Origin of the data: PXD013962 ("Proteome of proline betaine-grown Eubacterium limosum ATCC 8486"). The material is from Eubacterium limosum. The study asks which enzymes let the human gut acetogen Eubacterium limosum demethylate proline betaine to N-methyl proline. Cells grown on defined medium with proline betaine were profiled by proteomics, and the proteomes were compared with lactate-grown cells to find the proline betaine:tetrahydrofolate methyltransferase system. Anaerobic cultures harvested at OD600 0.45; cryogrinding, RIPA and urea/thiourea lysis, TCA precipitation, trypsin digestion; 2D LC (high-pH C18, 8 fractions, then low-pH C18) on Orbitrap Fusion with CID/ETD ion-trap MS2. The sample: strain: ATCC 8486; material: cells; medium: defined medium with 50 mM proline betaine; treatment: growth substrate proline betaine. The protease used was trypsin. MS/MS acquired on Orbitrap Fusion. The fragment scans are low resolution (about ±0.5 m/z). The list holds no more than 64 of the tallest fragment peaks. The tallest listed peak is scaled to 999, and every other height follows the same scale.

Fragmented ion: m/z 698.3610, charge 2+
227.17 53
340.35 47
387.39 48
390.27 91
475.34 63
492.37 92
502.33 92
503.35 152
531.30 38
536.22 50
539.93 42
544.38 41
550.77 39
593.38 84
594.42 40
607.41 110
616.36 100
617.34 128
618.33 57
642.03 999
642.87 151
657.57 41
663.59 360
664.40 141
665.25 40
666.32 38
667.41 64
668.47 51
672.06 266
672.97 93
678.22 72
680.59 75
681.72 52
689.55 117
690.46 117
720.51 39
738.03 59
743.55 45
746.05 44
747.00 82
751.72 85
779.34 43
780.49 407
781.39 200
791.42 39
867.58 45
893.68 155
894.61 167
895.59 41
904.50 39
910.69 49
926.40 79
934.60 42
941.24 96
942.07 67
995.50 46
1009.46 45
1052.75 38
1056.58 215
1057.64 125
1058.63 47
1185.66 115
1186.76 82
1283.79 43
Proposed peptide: IPEYLYDDIVR, 99%
PTMs: none
Elemental formula: C65H98N14O20
Calculated monoisotopic mass: 1394.7082 Da
Error: -0.5 ppm
Explained intensity: 53%
Bonds covered: 8 of 10
Observed mass: 1394.707 Da
Residues the ladder does not order: I9-R11
Matched peaks:
y3	387.39
y4	502.33
y5	617.34
y6	780.49
y7	893.68
y8	1056.58
y9	1185.66
y9++	593.38
y10++	642.03
b3	340.35
b4	503.35
b5	616.36
b6	779.34
b7	894.61
b8	1009.46
a4	475.34
p-H2O++	689.55
y5 13C	618.33
y6 13C	781.39
b7 13C	895.59
y8 13C	1057.64
y9 13C	1186.76